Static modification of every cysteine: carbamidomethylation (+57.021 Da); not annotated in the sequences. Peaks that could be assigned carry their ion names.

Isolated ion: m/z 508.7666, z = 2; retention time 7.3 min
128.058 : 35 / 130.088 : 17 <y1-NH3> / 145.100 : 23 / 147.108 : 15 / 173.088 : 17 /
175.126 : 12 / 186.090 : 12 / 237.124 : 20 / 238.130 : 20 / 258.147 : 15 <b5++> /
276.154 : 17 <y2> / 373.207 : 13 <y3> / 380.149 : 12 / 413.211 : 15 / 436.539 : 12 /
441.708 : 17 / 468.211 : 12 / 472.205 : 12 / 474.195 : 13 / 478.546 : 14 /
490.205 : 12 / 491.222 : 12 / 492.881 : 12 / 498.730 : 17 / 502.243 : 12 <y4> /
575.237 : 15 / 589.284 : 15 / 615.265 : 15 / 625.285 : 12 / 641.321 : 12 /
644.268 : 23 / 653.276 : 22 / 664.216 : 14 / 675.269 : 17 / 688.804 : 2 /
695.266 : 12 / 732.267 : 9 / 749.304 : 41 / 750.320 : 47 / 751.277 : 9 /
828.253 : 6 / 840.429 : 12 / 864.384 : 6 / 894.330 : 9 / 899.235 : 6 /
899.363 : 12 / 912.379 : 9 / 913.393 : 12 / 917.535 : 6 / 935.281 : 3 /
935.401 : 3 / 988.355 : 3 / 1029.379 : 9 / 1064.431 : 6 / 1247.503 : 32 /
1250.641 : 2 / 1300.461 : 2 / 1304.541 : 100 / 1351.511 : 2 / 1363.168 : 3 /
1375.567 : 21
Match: SGEKLEPEK
Confidence in the match: toss-up
Close rivals: EKEKEPEK (long shot)

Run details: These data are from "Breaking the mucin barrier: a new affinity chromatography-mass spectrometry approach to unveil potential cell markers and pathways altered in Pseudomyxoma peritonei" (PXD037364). The study covers Homo sapiens and Trypanosoma cruzi cruzi. Digestion enzyme: trypsin. Instrument for these spectra: TripleTOF 6600.